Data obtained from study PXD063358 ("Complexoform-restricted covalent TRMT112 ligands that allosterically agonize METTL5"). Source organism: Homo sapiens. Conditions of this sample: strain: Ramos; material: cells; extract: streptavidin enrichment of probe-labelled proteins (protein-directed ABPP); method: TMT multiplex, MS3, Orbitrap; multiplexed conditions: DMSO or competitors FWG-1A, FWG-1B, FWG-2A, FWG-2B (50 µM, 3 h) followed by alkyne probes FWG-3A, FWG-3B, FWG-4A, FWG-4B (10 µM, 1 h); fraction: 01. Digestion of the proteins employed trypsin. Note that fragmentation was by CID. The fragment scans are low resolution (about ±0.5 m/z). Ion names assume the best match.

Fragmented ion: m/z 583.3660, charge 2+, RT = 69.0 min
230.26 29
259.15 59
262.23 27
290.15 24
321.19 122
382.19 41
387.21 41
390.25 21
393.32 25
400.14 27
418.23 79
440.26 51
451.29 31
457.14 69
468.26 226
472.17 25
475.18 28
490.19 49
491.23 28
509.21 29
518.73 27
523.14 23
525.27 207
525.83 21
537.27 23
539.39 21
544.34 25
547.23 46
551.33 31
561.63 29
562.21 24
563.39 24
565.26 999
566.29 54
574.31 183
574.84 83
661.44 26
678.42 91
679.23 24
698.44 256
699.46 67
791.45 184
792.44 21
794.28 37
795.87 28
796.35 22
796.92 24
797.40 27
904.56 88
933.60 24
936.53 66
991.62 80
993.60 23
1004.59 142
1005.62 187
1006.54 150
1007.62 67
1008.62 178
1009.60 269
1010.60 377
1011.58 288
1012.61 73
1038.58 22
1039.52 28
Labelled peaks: y2 (262.23), y6 (698.44), b1 (468.26), b2 (565.26), b3 (678.42), b4 (791.45), b5 (904.56), b6 (991.62), b2-H2O (547.23), a1 (440.26), a2 (537.27), precursor-H2O++ (574.31), b2 isotope (566.29), b3 isotope (679.23), y6 isotope (699.46), b4 isotope (792.44)
Best candidate: (+304.21)-YPLLISR
Chance of being right: 95%
Precursor error: -1.4 ppm | Share of listed intensity explained: 42% | Cleavages seen: 6 of 6 | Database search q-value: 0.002 | Observed mass: 1164.717 Da